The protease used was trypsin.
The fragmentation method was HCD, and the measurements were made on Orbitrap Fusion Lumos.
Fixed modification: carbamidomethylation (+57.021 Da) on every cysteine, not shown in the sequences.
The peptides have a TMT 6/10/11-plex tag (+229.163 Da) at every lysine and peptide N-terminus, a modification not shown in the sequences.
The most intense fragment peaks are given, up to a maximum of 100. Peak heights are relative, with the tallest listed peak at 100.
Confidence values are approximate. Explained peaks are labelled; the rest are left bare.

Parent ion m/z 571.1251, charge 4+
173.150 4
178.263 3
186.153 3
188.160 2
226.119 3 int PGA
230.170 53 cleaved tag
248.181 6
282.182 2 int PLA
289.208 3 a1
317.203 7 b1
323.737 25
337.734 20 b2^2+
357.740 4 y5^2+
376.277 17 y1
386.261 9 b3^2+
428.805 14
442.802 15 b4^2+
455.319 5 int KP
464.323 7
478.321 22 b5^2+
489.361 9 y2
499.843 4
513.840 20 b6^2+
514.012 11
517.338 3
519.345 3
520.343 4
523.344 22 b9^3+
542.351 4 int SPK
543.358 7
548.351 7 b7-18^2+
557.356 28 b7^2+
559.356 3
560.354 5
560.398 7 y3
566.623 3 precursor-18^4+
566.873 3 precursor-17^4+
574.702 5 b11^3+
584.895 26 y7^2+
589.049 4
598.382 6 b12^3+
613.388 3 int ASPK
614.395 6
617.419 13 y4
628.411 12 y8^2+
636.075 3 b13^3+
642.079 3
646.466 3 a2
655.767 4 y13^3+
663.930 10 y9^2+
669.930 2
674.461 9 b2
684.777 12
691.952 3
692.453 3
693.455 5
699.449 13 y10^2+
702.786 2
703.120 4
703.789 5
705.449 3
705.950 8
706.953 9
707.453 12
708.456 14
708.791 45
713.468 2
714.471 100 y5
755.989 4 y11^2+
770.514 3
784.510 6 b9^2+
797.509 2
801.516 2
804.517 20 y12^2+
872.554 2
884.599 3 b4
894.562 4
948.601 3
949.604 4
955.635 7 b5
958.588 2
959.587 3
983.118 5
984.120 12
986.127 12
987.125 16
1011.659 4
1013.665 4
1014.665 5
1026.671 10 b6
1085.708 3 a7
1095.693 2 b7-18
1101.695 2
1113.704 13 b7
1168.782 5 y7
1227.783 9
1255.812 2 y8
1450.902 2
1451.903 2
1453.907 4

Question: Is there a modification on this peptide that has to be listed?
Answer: No modification to report.

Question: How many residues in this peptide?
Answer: The peptide has 14 residues.

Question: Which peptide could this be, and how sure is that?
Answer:
* SKPLAASPKPGALK (very high)

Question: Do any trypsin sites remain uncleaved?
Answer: None were missed.

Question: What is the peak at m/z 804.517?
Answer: m/z 804.517 = y12^2+; the last 12 residues (PLAASPKPGALK), charge 2+.